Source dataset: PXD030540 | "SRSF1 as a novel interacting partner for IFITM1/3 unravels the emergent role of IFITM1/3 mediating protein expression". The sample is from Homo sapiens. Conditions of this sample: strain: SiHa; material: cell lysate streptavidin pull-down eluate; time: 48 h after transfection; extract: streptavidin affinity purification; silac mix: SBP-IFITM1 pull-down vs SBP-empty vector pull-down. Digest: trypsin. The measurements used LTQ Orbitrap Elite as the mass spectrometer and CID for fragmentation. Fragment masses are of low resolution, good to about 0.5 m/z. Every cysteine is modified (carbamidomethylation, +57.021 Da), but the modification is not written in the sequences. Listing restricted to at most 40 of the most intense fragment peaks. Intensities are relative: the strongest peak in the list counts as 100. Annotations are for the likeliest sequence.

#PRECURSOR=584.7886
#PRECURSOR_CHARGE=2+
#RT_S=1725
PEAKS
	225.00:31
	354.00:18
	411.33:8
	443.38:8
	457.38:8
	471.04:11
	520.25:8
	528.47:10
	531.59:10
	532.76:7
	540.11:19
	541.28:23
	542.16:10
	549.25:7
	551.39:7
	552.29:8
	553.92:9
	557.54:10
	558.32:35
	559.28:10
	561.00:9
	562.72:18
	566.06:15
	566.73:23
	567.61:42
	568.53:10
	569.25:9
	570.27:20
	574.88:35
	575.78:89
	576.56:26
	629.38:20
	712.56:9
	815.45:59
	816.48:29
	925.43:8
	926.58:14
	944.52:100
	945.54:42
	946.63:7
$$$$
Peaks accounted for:
mz,ion
225.00,b2
354.00,b3
411.33,b4
457.38,y3
528.47,y4
540.11,b5
541.28,y9++
575.78,p-H2O++
629.38,y5
815.45,y7
816.48,y7 isotope
944.52,y8
945.54,y8 isotope
Proposed peptides:
- SHEGETAYIR[Label:13C(6)] | very strong
Molecular formula: C43[13C]6H75N15O18 | Calculated mass: 1167.5616 Da | Matched intensity: 54% | Bonds covered: 7 of 9 | Protein's organism: Homo sapiens | Observed mass: 1167.563 Da | Order not fixed by the main ion series: Y8-R10